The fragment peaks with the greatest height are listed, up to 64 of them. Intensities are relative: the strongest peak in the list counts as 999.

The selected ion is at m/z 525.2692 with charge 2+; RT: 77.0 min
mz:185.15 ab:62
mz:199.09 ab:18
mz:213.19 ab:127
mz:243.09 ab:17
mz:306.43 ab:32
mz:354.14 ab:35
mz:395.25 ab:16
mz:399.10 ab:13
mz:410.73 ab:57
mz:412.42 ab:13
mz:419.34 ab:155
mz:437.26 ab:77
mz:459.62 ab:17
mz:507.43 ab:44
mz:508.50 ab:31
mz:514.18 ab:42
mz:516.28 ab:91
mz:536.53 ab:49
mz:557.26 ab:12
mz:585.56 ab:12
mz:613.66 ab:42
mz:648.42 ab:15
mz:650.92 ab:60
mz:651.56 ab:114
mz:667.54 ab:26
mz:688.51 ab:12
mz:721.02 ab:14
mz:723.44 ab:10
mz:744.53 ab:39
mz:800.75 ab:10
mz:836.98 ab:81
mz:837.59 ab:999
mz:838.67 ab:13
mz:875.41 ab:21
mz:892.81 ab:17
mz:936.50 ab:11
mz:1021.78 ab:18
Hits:
* LVWDVMMR	0.99
Modified residues: none; Chemical formula: C47H76N12O11S2; Error: +3.9 ppm; Share of listed intensity explained: 77%; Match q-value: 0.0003; Precursor neutral mass: 1048.524 Da; Order not fixed by the main ion series: L1-V2
Peak assignments: y2 (306.43), y3 (437.26), y4 (536.53), y5 (651.56), y6 (837.59), b2 (213.19), b4 (514.18), b5 (613.66), b6 (744.53), b7 (875.41), a2 (185.15), y3-H2O or y6(2+) (419.34), parent-H2O(2+) (516.28), y6+i (838.67)

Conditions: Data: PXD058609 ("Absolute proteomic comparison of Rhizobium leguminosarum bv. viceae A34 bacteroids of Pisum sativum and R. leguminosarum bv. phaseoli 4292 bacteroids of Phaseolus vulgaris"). Sample details: material: root nodule bacteroids. Digestion enzyme: trypsin. The instrument in this experiment was LTQ Orbitrap; ions were fragmented by CID. Fragments were measured at unit resolution, so match them within 0.5 m/z.